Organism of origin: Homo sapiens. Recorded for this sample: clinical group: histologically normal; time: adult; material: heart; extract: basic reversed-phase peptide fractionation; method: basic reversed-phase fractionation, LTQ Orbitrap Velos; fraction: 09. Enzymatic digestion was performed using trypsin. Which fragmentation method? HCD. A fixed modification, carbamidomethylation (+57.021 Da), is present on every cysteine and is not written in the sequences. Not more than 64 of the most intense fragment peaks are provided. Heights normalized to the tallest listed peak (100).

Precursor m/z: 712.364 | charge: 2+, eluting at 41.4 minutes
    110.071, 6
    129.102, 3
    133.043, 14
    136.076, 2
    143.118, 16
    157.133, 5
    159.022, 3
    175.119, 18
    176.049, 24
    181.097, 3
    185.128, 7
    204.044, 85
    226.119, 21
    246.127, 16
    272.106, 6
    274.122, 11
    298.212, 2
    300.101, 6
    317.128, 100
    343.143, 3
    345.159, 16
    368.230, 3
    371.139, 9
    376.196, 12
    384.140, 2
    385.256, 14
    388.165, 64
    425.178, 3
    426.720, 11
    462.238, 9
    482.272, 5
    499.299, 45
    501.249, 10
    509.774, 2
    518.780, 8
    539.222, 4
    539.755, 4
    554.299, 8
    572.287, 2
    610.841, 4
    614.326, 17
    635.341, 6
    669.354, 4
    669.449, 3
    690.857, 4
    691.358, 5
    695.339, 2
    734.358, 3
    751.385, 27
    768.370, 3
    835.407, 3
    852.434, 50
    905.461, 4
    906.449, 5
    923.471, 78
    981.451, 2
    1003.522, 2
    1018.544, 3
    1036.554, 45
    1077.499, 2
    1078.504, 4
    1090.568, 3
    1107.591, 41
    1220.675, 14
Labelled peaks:
ion	m/z
y1	175.119
y3	385.256
y4	499.299
y5	614.326
y6	751.385
y6++	376.196
y7	852.434
y7++	426.720
y8	923.471
y8++	462.238
y9	1036.554
y9++	518.780
y10	1107.591
y10++	554.299
y11	1220.675
y11++	610.841
b1	204.044
b2	317.128
b3	388.165
b4	501.249
b5	572.287
y3-NH3	368.230
y4-NH3	482.272
y6-NH3	734.358
y7-NH3	835.407
y8-H2O	905.461
y8-NH3	906.449
y9-H2O	1018.544
y9-H2O++	509.774
y10-NH3	1090.568
a1	176.049
int. LA-CO	157.133
int. LA	185.128
int. LAL	298.212
int. ATHD	425.178
imm(H)	110.071
imm(C(cam))	133.043
Leading candidate: (carb)-CLALATHDNPLR [0.99]
Modified residues: carbamylation on the N-terminus | Chemical formula: C59H98N20O19S | Explained intensity: 82% | Bonds covered: 10 of 11 | From protein: Sarcoplasmic/endoplasmic reticulum calcium ATPase 2 (ATP2A2, P16615)